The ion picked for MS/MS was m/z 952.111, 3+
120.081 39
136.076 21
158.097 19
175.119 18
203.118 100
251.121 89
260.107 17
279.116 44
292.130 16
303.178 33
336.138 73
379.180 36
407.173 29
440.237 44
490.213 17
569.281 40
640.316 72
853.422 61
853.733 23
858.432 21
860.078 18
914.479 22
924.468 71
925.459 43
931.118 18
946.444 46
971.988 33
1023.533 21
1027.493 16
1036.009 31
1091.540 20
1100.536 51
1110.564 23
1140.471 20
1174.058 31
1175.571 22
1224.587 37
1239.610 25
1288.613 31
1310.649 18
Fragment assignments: 120.081 is imm(F); 136.076 is imm(Y); 175.119 is y1+; 251.121 is a2+; 260.107 is int(MGA); 279.116 is b2+; 292.130 is int(YQ); 303.178 is y2+; 336.138 is b3+; 379.180 is a4+; 407.173 is b4+; 440.237 is y3+; 490.213 is b5-H2O+; 569.281 is y4+; 640.316 is y5+; 853.422 is y7+; 914.479 is y16++; 924.468 is y8+; 946.444 is precursor-NH3+++; 971.988 is y17++; 1023.533 is y9+; 1027.493 is y18-NH3++; 1036.009 is y18++; 1091.540 is y19-H2O++; 1100.536 is y19++; 1110.564 is y10+; 1140.471 is b10+; 1174.058 is y20++; 1224.587 is y21++; 1239.610 is y11+; 1288.613 is y23++; 1310.649 is y12+
Call: FMGATM[Oxidation]EQDLYQLAESVANVAEHQR (very strong)
Chemical formula: C121H188N34O42S2
Share of listed intensity explained: 81%
Order taken from the database: F1-M2, Y11-L13, N19-V20

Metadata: Sample from Homo sapiens. Fragmented using HCD.